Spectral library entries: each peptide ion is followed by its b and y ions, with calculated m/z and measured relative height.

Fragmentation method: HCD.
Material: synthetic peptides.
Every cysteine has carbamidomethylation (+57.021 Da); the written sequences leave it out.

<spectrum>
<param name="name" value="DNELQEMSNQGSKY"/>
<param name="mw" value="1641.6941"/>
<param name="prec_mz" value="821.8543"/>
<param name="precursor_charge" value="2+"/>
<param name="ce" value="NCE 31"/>
<mz>1413.631 1284.589 1171.505 1043.446 914.404 860.345 783.363 729.305 696.331 600.262 582.288 472.204 454.230 397.208 359.120 310.176 230.077 182.081</mz>
<intensity>20 140 260 290 250 10 290 80 120 30 80 150 180 60 999 130 709 20</intensity>
<ion>"y12" "y11" "y10" "y9" "y8" "b7" "y7" "b6" "y6" "b5" "y5" "b4" "y4" "y3" "b3" "y2" "b2" "y1"</ion>
</spectrum>

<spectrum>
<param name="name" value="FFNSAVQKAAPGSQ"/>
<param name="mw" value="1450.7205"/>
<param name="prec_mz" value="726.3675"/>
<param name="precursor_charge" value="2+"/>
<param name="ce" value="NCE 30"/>
<mz>1305.659 1157.591 1064.552 1043.548 993.515 956.516 922.478 885.479 794.383 786.410 666.325 658.352 653.333 567.256 496.219 459.220 409.187 388.183 295.144 291.130 234.108 147.076</mz>
<intensity>20 100 280 80 110 70 30 130 20 120 50 110 20 50 30 100 70 999 150 40 170 310</intensity>
<ion>"b13" "y12" "b10" "y11" "b9" "y10" "b8" "y9" "b7" "y8" "b6" "y7" "b13^2+" "b5" "b4" "y5" "b3" "y4" "b2" "y3" "y2" "y1"</ion>
</spectrum>

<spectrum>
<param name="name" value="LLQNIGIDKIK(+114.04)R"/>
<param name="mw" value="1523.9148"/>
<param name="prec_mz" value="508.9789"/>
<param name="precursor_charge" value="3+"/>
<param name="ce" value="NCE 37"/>
<mz>1170.695 1056.652 943.568 886.547 773.463 706.423 658.436 649.881 585.851 530.341 528.830 472.288 469.277 443.777 417.257 387.235 355.234 329.722 227.175 175.119</mz>
<intensity>140 220 999 150 579 80 410 90 160 250 170 310 30 70 180 70 20 70 100 180</intensity>
<ion>"y9" "y8" "y7" "y6" "y5" "y11^2+" "y4" "y10^2+" "y9^2+" "y3" "y8^2+" "y7^2+" "b4" "y6^2+" "y2" "y5^2+" "b3" "y4^2+" "b2" "y1"</ion>
</spectrum>

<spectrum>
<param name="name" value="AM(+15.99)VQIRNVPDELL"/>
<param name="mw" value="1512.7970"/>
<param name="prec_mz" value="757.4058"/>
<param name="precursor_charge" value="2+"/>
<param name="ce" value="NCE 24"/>
<mz>1382.710 1295.732 1269.626 1196.663 1140.583 1068.605 955.521 928.503 829.435 715.392 691.858 685.377 635.316 586.308 570.795 559.291 513.282 464.755 446.207 415.221 374.229 318.148 245.186 219.080 132.102</mz>
<intensity>20 70 180 50 40 40 80 999 40 30 430 30 929 849 60 60 50 70 60 20 20 80 190 170 30</intensity>
<ion>"b12" "y11" "b11" "y10" "b10" "y9" "y8" "b8" "b7" "b6" "b12^2+" "y6" "b11^2+" "y5" "b10^2+" "b5" "b9^2+" "b8^2+" "b4" "b7^2+" "y3" "b3" "y2" "b2" "y1"</ion>
</spectrum>

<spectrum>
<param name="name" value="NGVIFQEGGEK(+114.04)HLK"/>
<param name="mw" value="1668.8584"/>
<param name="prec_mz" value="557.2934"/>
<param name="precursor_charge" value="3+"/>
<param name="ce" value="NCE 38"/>
<mz>1139.580 1011.522 882.479 825.458 768.436 643.828 639.394 441.743 397.256 271.140 260.197 172.072 147.113</mz>
<intensity>120 929 719 270 120 180 320 150 340 949 170 999 509</intensity>
<ion>"y9" "y8" "y7" "y6" "y5" "y10^2+" "y4" "y7^2+" "y3" "b3" "y2" "b2" "y1"</ion>
</spectrum>

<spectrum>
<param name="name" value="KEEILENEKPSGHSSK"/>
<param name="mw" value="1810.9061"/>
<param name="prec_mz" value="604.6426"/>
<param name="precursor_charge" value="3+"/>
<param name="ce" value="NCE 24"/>
<mz>985.484 842.413 833.408 777.892 699.342 414.222 350.175</mz>
<intensity>222 888 111 444 999 111 222</intensity>
<ion>"b8" "y15^2+" "b15^2+" "y14^2+" "y7" "y8^2+" "y7^2+"</ion>
</spectrum>

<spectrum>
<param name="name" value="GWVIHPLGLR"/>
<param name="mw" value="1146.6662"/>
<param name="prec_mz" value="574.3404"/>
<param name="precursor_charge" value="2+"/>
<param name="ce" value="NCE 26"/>
<mz>904.573 805.504 692.420 593.319 555.361 545.830 456.261 452.790 403.256 346.714 345.224 343.176 244.108 175.119</mz>
<intensity>210 460 849 310 999 60 100 310 200 240 70 539 539 150</intensity>
<ion>"y8" "y7" "y6" "b5" "y5" "y9^2+" "b4" "y8^2+" "y7^2+" "y6^2+" "y3" "b3" "b2" "y1"</ion>
</spectrum>

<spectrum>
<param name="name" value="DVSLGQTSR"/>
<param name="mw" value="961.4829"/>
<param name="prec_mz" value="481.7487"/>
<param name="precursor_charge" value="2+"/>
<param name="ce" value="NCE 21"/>
<mz>748.395 661.363 600.299 548.279 491.257 424.235 415.219 374.701 363.199 331.185 302.135 262.151 215.103 175.119</mz>
<intensity>999 210 10 719 70 20 50 280 70 20 220 30 450 20</intensity>
<ion>"y7" "y6" "b6" "y5" "y4" "y8^2+" "b4" "y7^2+" "y3" "y6^2+" "b3" "y2" "b2" "y1"</ion>
</spectrum>